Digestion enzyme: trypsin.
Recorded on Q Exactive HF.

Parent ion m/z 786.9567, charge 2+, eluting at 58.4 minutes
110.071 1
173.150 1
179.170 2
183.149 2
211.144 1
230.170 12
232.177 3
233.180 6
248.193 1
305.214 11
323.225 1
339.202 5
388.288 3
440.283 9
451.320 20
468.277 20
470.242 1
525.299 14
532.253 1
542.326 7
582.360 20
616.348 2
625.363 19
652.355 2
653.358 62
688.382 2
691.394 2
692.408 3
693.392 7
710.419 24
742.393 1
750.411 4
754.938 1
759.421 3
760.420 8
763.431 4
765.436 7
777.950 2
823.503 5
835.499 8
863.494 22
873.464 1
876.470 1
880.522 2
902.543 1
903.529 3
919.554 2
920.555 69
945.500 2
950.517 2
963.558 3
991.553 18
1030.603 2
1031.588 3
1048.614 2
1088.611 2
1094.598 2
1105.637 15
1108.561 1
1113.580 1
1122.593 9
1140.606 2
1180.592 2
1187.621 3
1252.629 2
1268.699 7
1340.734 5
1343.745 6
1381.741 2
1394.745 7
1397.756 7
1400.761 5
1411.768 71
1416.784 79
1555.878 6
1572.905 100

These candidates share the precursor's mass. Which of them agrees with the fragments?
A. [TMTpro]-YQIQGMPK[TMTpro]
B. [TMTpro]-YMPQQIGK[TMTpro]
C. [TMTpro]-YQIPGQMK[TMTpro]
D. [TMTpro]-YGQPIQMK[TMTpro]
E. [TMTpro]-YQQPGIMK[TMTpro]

Choose D, [TMTpro]-YGQPIQMK[TMTpro]. Counting the matched b and y ions gives 4 for A, 4 for B, 8 for C, 14 for D and 6 for E.

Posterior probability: 99%
Marked peaks:
451.320 y1
582.360 y2
710.419 y3
823.503 y4
920.555 y5
1048.614 y6
1105.637 y7
468.277 b1
525.299 b2
653.358 b3
750.411 b4
863.494 b5
991.553 b6
1122.593 b7
692.408 y3-18
693.392 y3-17
903.529 y5-17
1031.588 y6-17
1088.611 y7-17
440.283 a1
625.363 a3
835.499 a5
963.558 a6
1094.598 a7
777.950 precursor-18(2+)
1572.905 precursor
183.149 int(PI-28)
211.144 int(PI)
339.202 int(QPI)
470.242 int(PIQM)
305.214 intact tag